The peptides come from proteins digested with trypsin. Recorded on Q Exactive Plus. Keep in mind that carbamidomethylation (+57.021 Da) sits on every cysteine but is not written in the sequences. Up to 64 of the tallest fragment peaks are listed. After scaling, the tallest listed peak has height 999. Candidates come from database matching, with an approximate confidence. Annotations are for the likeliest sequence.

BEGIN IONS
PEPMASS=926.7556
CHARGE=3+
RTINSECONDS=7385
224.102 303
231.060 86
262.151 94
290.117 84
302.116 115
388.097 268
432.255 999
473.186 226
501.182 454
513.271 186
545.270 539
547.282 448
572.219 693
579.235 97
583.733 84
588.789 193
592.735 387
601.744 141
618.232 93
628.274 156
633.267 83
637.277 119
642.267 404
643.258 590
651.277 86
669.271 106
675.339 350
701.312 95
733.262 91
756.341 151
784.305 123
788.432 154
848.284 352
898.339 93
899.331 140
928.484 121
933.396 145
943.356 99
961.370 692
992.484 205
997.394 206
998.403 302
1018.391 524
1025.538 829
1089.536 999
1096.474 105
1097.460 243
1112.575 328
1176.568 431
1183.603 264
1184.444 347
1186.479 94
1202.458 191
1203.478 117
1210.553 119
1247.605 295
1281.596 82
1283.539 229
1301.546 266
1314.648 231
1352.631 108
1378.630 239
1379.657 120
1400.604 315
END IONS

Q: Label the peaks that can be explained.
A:
  262.151 y2
  432.255 y4
  547.282 y5
  675.339 y6
  788.432 y7
  992.484 y9
  1089.536 y10
  545.270 y10^2
  1176.568 y11
  588.789 y11^2
  1247.605 y12
  1378.630 y13
  618.232 b5
  733.262 b6
  848.284 b7
  961.370 b8
  1018.391 b9
  601.744 b11^2
  1301.546 b12
  651.277 b12^2
  1400.604 b13
  928.484 y9-CH4SO
  1025.538 y10-CH4SO
  513.271 y10-CH4SO^2
  1112.575 y11-CH4SO
  1183.603 y12-CH4SO
  1314.648 y13-CH4SO
  943.356 b8-H2O
  592.735 b11-H2O^2
  1283.539 b12-H2O
  642.267 b12-H2O^2
  231.060 internal DD
  290.117 internal MAS
  302.116 internal PGM[+15.9949]

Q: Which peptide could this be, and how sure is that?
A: SMDHFDDIGPSVVMASPGM[+15.9949]IQN[+0.9840]GLSR (confidence 0.95)

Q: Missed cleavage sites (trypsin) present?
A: None present.